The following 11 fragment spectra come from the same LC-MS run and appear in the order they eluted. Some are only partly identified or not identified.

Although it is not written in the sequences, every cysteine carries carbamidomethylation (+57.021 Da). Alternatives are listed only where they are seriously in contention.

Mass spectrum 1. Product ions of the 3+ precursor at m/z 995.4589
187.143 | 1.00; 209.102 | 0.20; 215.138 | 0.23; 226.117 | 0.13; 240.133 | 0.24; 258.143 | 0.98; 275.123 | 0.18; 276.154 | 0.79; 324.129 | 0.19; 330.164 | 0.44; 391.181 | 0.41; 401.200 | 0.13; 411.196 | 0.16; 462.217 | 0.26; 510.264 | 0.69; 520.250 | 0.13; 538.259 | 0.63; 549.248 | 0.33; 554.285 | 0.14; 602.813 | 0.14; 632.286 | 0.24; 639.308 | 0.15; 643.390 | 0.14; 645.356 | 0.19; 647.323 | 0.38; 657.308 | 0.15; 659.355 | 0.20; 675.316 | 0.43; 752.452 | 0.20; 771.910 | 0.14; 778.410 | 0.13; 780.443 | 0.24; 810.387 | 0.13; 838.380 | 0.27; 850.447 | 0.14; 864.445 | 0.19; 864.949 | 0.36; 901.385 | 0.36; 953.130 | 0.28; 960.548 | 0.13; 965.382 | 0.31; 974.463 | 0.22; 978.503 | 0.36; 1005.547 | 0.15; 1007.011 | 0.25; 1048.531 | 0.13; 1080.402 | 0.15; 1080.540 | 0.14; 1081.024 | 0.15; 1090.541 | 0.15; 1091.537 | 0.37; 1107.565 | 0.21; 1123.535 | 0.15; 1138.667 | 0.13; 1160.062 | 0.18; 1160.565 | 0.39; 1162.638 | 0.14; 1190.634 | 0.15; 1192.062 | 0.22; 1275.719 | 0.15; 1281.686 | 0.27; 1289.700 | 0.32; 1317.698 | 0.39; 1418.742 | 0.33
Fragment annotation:
y2+ +EK 276.15
y3+ +D 391.18
y4+ +A 462.22
y5+ +S 549.25
b2+ +TI 215.14
b3+ +D 330.16
b4+ +A 401.20
b5+ +H 538.26
b6+ +H 675.32
b7+ +Y 838.38
b9+ +LR 1107.57
b9++ 554.29
b10++ +P 602.81
b11+ +I 1317.70
b11++ 659.36
b13++ +PQ 771.91
b15++ +GQ 864.45
b17++ +LD 978.50
b18++ +G 1007.01
b19++ +M[Oxidation] 1080.54
y2-H2O+ 258.14
y6-CH4SO+ 632.29
y9-CH4SO+ 965.38
y10-CH4SO+ 1080.40
b5-H2O+ 520.25
b6-H2O+ 657.31
b9-NH3+ 1090.54
a2+ 187.14
a5+ 510.26
a6+ 647.32
a7+ 810.39
a11+ 1289.70
int(AH) 209.10
int(PQ) 226.12
int(HH) 275.12
int(DAH) 324.13
int(PQGQ) 411.20
int(PQGQLD) 639.31
b15++ 13C 864.95
Putative peptide: TIDAHHYLRPIPQGQLDGM[Oxidation]EM[Oxidation]SADEK (confidence 99%)
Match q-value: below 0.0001; Organism: Flavobacterium johnsoniae

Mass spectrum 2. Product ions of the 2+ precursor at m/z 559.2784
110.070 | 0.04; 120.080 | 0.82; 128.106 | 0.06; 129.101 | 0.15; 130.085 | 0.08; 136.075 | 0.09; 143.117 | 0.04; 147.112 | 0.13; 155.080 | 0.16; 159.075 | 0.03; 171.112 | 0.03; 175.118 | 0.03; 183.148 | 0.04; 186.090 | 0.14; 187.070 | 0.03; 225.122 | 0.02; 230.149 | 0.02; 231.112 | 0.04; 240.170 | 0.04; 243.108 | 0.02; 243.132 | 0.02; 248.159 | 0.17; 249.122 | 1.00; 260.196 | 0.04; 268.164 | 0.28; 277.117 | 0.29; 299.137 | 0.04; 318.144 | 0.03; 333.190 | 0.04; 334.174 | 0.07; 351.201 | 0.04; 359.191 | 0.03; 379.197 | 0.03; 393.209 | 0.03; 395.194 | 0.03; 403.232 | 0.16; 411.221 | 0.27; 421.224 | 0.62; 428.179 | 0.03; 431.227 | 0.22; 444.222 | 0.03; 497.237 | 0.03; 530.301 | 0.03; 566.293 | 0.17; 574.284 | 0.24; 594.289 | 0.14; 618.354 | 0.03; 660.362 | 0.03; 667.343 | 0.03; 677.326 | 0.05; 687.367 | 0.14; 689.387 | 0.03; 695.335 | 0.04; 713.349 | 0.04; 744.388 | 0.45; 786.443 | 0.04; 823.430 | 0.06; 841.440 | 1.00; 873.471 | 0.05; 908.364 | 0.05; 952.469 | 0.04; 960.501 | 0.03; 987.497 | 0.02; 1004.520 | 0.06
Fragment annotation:
y1+ +K 147.11
y2+ +T 248.16
y3+ +Y 411.22
y4+ +Y 574.28
y5+ +L 687.37
y6+ +G 744.39
y7+ +P 841.44
y7++ 421.22
b2+ +FE 277.12
y1-H2O+ 129.10
y1-NH3+ 130.09
y2-H2O+ 230.15
y3-H2O+ 393.21
y7-H2O+ 823.43
y8-H2O+ 952.47
a2+ 249.12
int(GL-CO) 143.12
int(PG) 155.08
int(GL) 171.11
int(PGL) 268.16
int(GLY) 334.17
int(YYT) 428.18
int(PGLY) 431.23
int(GLYY) 497.24
int(PGLYY) 594.29
int(PGLYYT) 695.34
immonium F 120.08
immonium Y 136.08
Putative peptide: FEPGLYYTK (confidence 99%)
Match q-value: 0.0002; Organism: Flavobacterium johnsoniae

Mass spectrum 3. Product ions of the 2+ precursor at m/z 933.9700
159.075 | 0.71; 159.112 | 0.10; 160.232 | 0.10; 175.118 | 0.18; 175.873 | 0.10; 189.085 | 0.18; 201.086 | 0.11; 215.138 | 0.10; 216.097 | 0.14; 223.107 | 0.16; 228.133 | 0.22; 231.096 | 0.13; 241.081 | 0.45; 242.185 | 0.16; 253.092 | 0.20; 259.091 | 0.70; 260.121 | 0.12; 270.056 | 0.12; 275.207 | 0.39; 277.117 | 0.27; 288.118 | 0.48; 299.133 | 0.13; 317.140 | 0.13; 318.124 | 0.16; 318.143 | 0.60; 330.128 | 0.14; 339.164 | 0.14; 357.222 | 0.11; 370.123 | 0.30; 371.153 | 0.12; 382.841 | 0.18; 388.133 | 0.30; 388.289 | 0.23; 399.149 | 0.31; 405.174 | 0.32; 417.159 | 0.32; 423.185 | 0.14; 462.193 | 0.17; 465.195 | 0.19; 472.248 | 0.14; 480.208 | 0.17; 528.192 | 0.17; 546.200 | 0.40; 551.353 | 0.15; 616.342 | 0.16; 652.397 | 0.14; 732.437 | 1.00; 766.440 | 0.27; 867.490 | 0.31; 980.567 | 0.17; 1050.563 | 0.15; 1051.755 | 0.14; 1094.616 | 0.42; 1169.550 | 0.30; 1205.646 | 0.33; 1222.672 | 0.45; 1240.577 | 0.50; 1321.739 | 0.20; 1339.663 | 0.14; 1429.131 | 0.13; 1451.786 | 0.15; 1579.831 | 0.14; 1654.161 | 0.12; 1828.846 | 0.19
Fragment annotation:
y2+ +KK 275.21
y3+ +I 388.29
y4+ +Y 551.35
y5+ +T 652.40
y6+ +N 766.44
y7+ +T 867.49
y8+ +L 980.57
y9+ +N 1094.62
y10+ +Q 1222.67
y11+ +V 1321.74
y13+ +EE 1579.83
b2+ +SA 159.08
b3+ +E 288.12
b4+ +E 417.16
b5+ +E 546.20
y10-NH3+ 1205.65
b4-H2O+ 399.15
b5-H2O+ 528.19
a3+ 260.12
int(AEE) 330.13
int(EEE-H2O) 370.12
int(EEE) 388.13
int(TNTY) 480.21
Putative peptide: SAEEEVQNLTNTYIKK (confidence 99%)
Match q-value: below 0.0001; Organism: Flavobacterium johnsoniae

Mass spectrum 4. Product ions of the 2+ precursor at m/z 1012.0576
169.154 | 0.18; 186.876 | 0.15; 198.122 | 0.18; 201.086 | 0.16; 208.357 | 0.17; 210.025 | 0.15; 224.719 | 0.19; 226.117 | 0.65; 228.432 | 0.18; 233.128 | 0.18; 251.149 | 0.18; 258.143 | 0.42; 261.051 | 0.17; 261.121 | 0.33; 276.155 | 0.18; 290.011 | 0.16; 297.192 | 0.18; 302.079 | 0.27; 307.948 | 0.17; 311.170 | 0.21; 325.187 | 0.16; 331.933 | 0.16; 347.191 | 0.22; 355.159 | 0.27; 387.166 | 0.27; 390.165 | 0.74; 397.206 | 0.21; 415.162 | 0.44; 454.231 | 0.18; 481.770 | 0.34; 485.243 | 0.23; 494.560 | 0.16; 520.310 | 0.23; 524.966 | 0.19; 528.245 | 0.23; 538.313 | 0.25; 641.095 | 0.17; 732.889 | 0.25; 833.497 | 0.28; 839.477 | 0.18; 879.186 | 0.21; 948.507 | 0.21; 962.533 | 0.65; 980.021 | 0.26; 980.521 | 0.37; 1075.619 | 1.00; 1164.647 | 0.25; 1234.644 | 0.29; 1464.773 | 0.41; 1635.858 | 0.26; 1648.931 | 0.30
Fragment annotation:
y2+ +EK 276.16
y3+ +A 347.19
y8+ 948.51
b2+ +LH 251.15
b7+ 833.50
b8+ +E 962.53
b8++ 481.77
b9+ +L 1075.62
b9++ 538.31
b12+ +PYE 1464.77
b12++ 732.89
y2-H2O+ 258.14
int(PYE) 390.17
Putative peptide: LHRDVIVELPYEIVAEK (confidence 90%)
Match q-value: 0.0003; Organism: Flavobacterium johnsoniae

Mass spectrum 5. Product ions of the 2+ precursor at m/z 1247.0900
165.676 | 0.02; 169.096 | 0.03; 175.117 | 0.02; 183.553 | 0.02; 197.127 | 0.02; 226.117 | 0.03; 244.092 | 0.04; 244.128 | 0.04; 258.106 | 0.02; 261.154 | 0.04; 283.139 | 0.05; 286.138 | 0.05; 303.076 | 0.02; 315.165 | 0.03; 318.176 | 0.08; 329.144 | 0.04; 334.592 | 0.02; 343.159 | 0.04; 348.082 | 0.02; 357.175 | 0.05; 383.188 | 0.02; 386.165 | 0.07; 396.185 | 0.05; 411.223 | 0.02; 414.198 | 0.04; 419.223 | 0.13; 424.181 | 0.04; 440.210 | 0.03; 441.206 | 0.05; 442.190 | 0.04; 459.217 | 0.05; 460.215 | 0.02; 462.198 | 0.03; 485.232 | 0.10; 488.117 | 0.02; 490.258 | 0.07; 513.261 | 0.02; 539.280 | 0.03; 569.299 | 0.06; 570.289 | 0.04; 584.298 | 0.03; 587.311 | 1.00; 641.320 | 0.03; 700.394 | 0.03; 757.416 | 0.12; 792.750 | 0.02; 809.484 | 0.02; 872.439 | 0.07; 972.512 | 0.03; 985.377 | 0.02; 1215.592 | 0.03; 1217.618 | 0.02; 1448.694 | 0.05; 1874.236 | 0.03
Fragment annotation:
y2+ +NK 261.15
y3+ +G 318.18
y4+ +T 419.22
y5+ +A 490.26
y6+ +P 587.31
y7+ +I 700.39
y8+ +G 757.42
y9+ +D 872.44
y14+ 1448.69
b4+ 357.18
b6+ +AG 485.23
b7+ +V 584.30
b8+ +G 641.32
y2-NH3+ 244.13
y6-H2O+ 569.30
y6-NH3+ 570.29
b14-CH4SO+ 1215.59
int(PA) 169.10
int(NE) 244.09
int(AVD) 286.14
int(NEV) 343.16
int(DGIP) 383.19
int(PATGN) 441.21
Putative peptide: AAVDAGVGSVM[Oxidation]ASFNEVDGIPATGNK (confidence 98%)
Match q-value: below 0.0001; Organism: Flavobacterium johnsoniae

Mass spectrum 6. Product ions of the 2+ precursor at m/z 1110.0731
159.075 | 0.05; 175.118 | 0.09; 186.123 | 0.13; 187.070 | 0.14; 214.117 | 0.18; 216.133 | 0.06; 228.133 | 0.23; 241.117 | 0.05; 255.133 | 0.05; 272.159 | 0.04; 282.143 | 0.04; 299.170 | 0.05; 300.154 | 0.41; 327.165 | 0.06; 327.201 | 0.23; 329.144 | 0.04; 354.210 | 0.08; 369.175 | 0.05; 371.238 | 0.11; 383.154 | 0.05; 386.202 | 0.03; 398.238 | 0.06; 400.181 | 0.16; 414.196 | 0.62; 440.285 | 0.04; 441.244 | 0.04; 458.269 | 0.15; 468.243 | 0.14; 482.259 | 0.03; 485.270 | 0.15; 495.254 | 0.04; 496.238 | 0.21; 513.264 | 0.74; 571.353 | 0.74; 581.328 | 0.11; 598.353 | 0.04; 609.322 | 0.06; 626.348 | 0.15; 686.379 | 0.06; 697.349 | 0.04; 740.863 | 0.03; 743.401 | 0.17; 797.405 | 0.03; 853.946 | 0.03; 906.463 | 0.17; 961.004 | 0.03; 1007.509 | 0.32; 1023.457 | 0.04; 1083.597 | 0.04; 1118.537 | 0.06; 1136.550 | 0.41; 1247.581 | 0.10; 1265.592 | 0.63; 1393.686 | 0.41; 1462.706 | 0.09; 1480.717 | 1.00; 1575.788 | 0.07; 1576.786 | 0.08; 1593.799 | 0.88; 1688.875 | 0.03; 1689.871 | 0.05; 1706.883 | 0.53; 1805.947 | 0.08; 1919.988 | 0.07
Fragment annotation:
y1+ +R 175.12
y3+ +PV 371.24
y4+ +S 458.27
y5+ +I 571.35
y6+ +D 686.38
y7+ +G 743.40
y8+ +Y 906.46
y9+ +T 1007.51
y10+ +E 1136.55
y11+ +E 1265.59
y12+ +K 1393.69
y12++ 697.35
y13+ +S 1480.72
y13++ 740.86
y14+ +L 1593.80
y14++ 797.41
y15+ +I 1706.88
y15++ 853.95
y16+ +V 1805.95
y17+ +N 1919.99
b2+ +DA 187.07
b3+ +I 300.15
b4+ +N 414.20
b5+ +V 513.26
b6+ +I 626.35
b10+ 1083.60
y3-NH3+ 354.21
y4-NH3+ 441.24
y10-H2O+ 1118.54
y11-H2O+ 1247.58
y13-H2O+ 1462.71
y14-H2O+ 1575.79
y14-NH3+ 1576.79
y15-H2O+ 1688.88
y15-NH3+ 1689.87
b3-H2O+ 282.14
b5-H2O+ 495.25
b5-NH3+ 496.24
b6-NH3+ 609.32
a2+ 159.08
a3+ 272.16
a4+ 386.20
a5+ 485.27
a6+ 598.35
int(NV-CO) 186.12
int(NV) 214.12
int(SK) 216.13
int(IN) 228.13
int(AIN) 299.17
int(INV) 327.20
int(AINV) 398.24
int(INVI) 440.29
Putative peptide: DAINVILSKEETYGDISPVR (confidence 99%)
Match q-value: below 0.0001; Organism: Flavobacterium johnsoniae

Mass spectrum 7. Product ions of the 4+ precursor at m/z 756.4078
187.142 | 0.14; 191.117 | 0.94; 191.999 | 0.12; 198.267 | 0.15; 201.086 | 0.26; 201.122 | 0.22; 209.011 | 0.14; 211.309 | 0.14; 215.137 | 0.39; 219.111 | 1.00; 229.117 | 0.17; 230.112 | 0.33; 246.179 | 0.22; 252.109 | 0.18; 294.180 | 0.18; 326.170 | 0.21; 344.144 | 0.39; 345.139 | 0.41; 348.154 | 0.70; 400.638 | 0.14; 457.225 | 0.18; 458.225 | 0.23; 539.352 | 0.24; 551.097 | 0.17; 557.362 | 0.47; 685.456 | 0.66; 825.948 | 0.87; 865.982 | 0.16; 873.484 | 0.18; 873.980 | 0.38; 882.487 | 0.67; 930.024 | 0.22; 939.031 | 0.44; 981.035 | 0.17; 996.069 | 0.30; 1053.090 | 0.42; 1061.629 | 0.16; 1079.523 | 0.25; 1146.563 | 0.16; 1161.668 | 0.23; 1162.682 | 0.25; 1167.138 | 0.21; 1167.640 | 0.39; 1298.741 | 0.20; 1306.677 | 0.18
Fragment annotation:
y2+ +VK 246.18
y5+ +PTI 557.36
y6+ +K 685.46
y10+ 1161.67
y11+ +H 1298.74
y15++ 825.95
y16++ +I 882.49
y17++ +I 939.03
y19++ +DL 1053.09
y21++ +DI 1167.14
b2+ +FA 219.11
b3+ +E 348.15
b10+ 1146.56
y5-H2O+ 539.35
y16-H2O++ 873.48
y16-NH3++ 873.98
y17-H2O++ 930.02
a2+ 191.12
int(LT-CO) 187.14
int(AE) 201.09
int(DI-CO) 201.12
int(LT) 215.14
int(DI) 229.12
int(TQ) 230.11
int(GGH) 252.11
int(DID) 344.14
int(TQD) 345.14
int(DIDL) 457.23
int(LTQD) 458.23
y21++ 13C 1167.64
Putative peptide: FAELTQDIDLIIGGHTHTFLDKPTIVK (confidence 90%)
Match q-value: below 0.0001; Organism: Flavobacterium johnsoniae

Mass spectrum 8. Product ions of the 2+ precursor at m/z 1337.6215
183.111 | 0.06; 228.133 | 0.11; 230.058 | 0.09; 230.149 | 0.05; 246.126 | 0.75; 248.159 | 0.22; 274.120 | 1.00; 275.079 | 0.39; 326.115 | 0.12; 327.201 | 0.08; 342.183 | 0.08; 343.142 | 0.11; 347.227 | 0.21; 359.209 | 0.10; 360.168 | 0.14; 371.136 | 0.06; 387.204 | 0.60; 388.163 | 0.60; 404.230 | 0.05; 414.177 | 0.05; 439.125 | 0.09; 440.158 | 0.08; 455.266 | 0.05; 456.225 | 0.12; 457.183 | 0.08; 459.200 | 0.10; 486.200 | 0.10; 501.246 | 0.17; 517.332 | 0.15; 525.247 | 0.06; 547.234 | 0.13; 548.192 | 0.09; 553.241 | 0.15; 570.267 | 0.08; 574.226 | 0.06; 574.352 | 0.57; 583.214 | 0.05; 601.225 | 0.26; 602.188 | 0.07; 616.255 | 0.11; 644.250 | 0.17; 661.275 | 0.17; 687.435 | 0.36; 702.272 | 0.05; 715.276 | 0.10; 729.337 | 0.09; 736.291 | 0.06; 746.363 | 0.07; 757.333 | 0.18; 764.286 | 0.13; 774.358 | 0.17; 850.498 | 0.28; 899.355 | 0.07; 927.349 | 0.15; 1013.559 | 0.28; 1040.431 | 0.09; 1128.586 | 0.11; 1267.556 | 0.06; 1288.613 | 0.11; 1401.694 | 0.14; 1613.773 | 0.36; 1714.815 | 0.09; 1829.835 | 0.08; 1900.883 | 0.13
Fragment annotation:
y2+ +TK 248.16
y3+ +V 347.23
y5+ +GI 517.33
y6+ +G 574.35
y7+ +L 687.44
y8+ +Y 850.50
y9+ +Y 1013.56
y10+ +D 1128.59
y11+ +C 1288.61
y12+ +L 1401.69
y14+ +PD 1613.77
y15+ +T 1714.82
y16+ +D 1829.84
y17+ +A 1900.88
b2+ +CL 274.12
b3+ +I 387.20
b4+ +C 547.23
b5+ +N 661.28
b6+ +I 774.36
y2-H2O+ 230.15
b5-NH3+ 644.25
b6-NH3+ 757.33
a2+ 246.13
a3+ 359.21
a6+ 746.36
int(NI) 228.13
int(CN) 275.08
int(GGIV) 327.20
int(ICN) 388.16
int(CDY) 439.13
int(CNIA) 459.20
int(PDLC) 486.20
int(LICN) 501.25
int(PDLCD) 601.23
int(CDYY) 602.19
int(PDLCDY) 764.29
Putative peptide: CLICNIADTPDLCDYYLGGIVTK (confidence 99%)
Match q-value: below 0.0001; Organism: Flavobacterium johnsoniae

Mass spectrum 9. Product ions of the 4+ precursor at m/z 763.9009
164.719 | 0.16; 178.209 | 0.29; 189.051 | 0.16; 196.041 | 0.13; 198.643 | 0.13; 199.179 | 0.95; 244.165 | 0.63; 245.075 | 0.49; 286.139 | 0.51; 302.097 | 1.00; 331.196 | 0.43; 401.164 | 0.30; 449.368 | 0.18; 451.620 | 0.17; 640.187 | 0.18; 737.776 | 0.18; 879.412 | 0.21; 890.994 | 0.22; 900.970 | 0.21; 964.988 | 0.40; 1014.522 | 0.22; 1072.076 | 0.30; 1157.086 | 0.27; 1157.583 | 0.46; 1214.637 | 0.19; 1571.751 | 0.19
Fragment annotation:
y2+ +PK 244.17
y3+ +S 331.20
y16++ 964.99
y17++ +V 1014.52
y20++ +GDL 1157.09
a2+ 199.18
int(EGV) 286.14
int(DEG) 302.10
int(DEGV) 401.16
y20++ 13C 1157.58
Putative peptide: IIDEGVLGDLVEAEIHFDRYNPLLSPK (confidence 60%)

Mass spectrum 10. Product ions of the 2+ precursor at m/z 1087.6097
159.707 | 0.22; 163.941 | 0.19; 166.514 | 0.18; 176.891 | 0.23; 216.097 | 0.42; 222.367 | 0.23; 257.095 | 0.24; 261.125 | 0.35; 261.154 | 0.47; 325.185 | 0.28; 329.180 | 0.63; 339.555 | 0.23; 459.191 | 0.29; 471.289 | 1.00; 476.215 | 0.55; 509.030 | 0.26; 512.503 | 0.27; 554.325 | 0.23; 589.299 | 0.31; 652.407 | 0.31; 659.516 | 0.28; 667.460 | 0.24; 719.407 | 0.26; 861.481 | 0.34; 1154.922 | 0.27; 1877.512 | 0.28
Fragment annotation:
y2+ +NK 261.15
y4+ +PI 471.29
y6+ +FT 719.41
y8+ +AA 861.48
b2+ +TN 216.10
b3+ +L 329.18
b4+ +M[Oxidation] 476.22
b5+ +I 589.30
y5-H2O+ 554.33
b4-NH3+ 459.19
int(LM[Oxidation]) 261.13
int(PIN) 325.19
Putative peptide: TNLM[Oxidation]ILGGIIATVAAFTPINK (confidence 90%)
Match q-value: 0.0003; Organism: Flavobacterium johnsoniae

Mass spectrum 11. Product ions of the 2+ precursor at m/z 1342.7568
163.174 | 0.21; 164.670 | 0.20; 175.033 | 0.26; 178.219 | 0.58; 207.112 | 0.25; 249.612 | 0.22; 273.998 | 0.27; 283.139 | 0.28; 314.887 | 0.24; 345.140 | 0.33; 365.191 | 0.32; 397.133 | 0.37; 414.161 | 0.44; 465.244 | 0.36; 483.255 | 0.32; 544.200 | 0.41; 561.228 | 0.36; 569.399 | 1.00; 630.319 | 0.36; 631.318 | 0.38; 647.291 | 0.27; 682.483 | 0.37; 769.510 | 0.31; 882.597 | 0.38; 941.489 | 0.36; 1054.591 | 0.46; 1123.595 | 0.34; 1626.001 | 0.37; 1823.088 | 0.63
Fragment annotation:
y5+ 569.40
y6+ +L 682.48
y7+ +S 769.51
y8+ +L 882.60
y17+ 1823.09
b3+ +QTD 345.14
b4-H2O+ 414.16
b5-H2O+ 561.23
int(PAN) 283.14
int(PANSL) 483.26
int(PANSLF) 630.32
Putative peptide: QTDSFIGLPTPANSLFILSLPLVIK (confidence 90%)
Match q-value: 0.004; Organism: Flavobacterium johnsoniae

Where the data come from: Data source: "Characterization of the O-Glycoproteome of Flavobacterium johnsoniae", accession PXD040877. The analysed material came from Flavobacterium johnsoniae UW101. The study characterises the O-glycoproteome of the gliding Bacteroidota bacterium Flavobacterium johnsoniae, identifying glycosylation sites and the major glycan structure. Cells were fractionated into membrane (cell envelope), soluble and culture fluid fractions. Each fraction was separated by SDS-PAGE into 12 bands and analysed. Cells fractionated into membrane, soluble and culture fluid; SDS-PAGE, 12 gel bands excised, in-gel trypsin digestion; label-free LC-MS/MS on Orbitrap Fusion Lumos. Recorded for this sample: strain: UW101; material: soluble fraction; extract: SDS-PAGE gel bands, trypsin digest. Protein cleavage by trypsin. The data come from Orbitrap Fusion Lumos.